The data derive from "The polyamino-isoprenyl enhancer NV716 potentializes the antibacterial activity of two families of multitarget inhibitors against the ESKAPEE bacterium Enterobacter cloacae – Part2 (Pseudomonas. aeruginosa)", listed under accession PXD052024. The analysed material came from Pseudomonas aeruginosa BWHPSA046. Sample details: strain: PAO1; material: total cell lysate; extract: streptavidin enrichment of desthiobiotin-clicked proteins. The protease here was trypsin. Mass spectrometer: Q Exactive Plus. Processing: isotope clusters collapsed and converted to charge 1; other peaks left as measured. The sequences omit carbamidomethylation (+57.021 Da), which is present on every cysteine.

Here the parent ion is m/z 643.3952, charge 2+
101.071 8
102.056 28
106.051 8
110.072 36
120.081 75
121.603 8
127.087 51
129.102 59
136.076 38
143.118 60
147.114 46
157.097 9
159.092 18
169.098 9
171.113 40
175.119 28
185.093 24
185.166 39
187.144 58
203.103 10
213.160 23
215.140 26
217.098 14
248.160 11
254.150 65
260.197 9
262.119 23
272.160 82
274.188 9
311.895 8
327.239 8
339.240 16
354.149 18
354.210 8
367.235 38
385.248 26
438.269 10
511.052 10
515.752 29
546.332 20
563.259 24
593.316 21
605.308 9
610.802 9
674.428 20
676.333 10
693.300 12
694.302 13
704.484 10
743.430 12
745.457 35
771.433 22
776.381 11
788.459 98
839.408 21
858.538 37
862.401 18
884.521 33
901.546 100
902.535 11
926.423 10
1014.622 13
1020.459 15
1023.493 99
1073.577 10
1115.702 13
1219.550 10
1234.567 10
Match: GITILAK(+43.01)NTAIK
Estimated confidence: 90%
Next best: n/a
PTMs: carbamylation on K7
Molecular formula: C57H104N16O17
Calculated monoisotopic mass: 1284.7765 Da
Explained intensity: 39%
Bond coverage: 7 of 11
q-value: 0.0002
Residues the ladder does not order: G1-I2, A6-K7, N8-A10
Marked peaks:
901.546	y8
788.459	y7
272.160	b3
254.150	b3-H2O
143.118	a2
129.102	y1-H2O
147.114	y1
171.113	b2
367.235	b4-H2O
884.521	y8-NH3
385.248	b4
771.433	y7-NH3
546.332	y5
1014.622	y9
260.197	y2